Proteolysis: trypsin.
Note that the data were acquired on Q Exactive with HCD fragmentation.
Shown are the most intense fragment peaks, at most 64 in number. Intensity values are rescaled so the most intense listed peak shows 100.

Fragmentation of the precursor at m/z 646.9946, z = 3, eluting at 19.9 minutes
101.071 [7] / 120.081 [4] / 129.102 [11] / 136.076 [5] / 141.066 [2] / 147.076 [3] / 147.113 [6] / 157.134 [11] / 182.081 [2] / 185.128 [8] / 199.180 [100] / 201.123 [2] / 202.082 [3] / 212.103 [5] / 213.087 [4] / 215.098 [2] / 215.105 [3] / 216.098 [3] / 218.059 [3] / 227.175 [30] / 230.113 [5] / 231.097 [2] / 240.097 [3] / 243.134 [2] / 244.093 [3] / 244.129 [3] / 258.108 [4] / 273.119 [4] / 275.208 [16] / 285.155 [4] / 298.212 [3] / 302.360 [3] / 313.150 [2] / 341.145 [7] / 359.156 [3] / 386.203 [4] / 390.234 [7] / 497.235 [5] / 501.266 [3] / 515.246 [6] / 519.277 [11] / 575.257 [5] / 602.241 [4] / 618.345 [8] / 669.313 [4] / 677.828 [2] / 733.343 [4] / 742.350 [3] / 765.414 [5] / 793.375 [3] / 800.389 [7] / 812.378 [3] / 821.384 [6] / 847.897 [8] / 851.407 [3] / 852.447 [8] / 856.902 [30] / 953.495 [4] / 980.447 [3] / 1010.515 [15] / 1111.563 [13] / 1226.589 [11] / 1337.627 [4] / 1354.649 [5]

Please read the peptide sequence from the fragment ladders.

Precursor m/z = 646.9946, charge = 3+, neutral mass = 1937.962 Da.

In the y series, reading runs from the C-terminus and begins at water plus a proton (19.018):
y1 147.113: +128.095 = K
y2 275.208: +128.095 = K
y3 390.234: +115.026 = D
y4 519.277: +129.043 = E
y5 618.345: +99.068 = V
y6 765.414: +147.069 = F
y7 852.447: +87.033 = S
y8 953.495: +101.048 = T
y9 1010.515: +57.020 = G
y10 1111.563: +101.048 = T
y11 1226.589: +115.026 = D
y12 1354.649: +128.060 = Q
From: last y ion; to: whole peptide (MH+); difference: 584.32 = a gap of unknown composition

The b-ion series, read from the N-terminus, with a start of 1.007 (one proton):
b2 227.175: +226.168 = a mass that would fit L/I + L/I
b3 298.212: +71.037 = A

Between the cleavages of b 298.212 and y 1354.649, by the precursor mass: 287.12 = a gap that may be T + W (this step gives no order)

These steps get as far as (226.168 Da)A(287.12 Da)QDTGTSFVEDKK, leaving the gaps open.

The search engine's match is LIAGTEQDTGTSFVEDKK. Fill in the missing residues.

- LI: calculated 226.168, observed 226.168
- GTE: calculated 287.112, observed 287.12
The whole peptide comes to 1937.958 Da, against 1937.962 measured.

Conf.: 99%
Ions assigned:
- y1+ +K, 147.113
- y2+ +K, 275.208
- y3+ +D, 390.234
- y4+ +E, 519.277
- y5+ +V, 618.345
- y6+ +F, 765.414
- y7+ +S, 852.447
- y8+ +T, 953.495
- y9+ +G, 1010.515
- y10+ +T, 1111.563
- y11+ +D, 1226.589
- y12+ +Q, 1354.649
- y12++, 677.828
- y13++ +E, 742.350
- y15++ +GT, 821.384
- y16++ +A, 856.902
- b2+ +LI, 227.175
- b3+ +A, 298.212
- y1-H2O+, 129.102
- y4-H2O+, 501.266
- y12-NH3+, 1337.627
- y12-NH3++, 669.313
- y13-H2O++, 733.343
- y15-H2O++, 812.378
- y16-H2O++, 847.897
- a2+, 199.180
- int(IA-CO), 157.134
- int(IA), 185.128
- int(AGT-H2O), 212.103
- int(TE-H2O), 213.087
- int(QD-CO), 216.098
- int(AGT), 230.113
- int(TE), 231.097
- int(EQ-H2O), 240.097
- int(QD), 244.093
- int(DK), 244.129
- int(EQ), 258.108
- int(TEQ-H2O), 341.145
- int(TEQ), 359.156
- imm Q, 101.071
- imm F, 120.081